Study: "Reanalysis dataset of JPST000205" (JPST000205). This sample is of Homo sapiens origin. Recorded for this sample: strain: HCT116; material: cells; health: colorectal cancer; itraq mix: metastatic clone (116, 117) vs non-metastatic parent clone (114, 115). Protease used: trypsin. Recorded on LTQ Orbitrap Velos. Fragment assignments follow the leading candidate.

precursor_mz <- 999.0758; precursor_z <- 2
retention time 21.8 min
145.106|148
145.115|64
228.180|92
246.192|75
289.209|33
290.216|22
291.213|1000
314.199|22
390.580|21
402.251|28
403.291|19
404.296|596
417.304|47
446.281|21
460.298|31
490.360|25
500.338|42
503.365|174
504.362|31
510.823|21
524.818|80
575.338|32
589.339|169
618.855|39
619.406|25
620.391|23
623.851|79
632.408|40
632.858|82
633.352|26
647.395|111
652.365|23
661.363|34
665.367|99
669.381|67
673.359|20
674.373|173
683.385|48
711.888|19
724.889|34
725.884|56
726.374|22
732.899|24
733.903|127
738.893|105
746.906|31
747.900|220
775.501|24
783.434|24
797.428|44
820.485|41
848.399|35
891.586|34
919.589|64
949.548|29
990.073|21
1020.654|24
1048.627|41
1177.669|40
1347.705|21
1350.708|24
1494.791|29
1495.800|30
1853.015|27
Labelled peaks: 291.213 (y1) | 404.296 (y2) | 747.900 (b9^2+) | 503.365 (y3) | 674.373 (b8-H2O^2+) | 589.339 (b6^2+) | 145.106 (intact tag) | 647.395 (b3) | 738.893 (b9-H2O^2+) | 632.858 (b7^2+) | 623.851 (b7-H2O^2+) | 919.589 (b4) | 683.385 (b8^2+) | 417.304 (b1) | 797.428 (b10^2+) | 500.338 (b2-H2O) | 820.485 (y6) | 1048.627 (b5) | 1177.669 (b6) | 632.408 (y4) | 891.586 (a4) | 504.362 (y3 isotope) | 1495.800 (b9 isotope) | 1494.791 (b9) | 402.251 (internal EK[iTRAQ4plex]) | 633.352 (b7^2+ isotope) | 490.360 (a2) | 619.406 (a3) | 990.073 (p-H2O^2+)
Interpretation: [iTRAQ4plex]-K[iTRAQ4plex]TEK[iTRAQ4plex]EESTEVLK[iTRAQ4plex] - firm, 99%
Modified residues: an iTRAQ 4-plex tag on the N-terminus, an iTRAQ 4-plex tag on K1, an iTRAQ 4-plex tag on K4 and an iTRAQ 4-plex tag on K12; Formula: C76[13C]12H153N19[15N]4O28; Theoretical neutral mass: 1996.1539 Da; Matched intensity: 72%; Backbone bonds with an ion: 10 of 11; Protein match: Calpastatin (CAST, P20810); Residues: 250-261; Protein's organism: Homo sapiens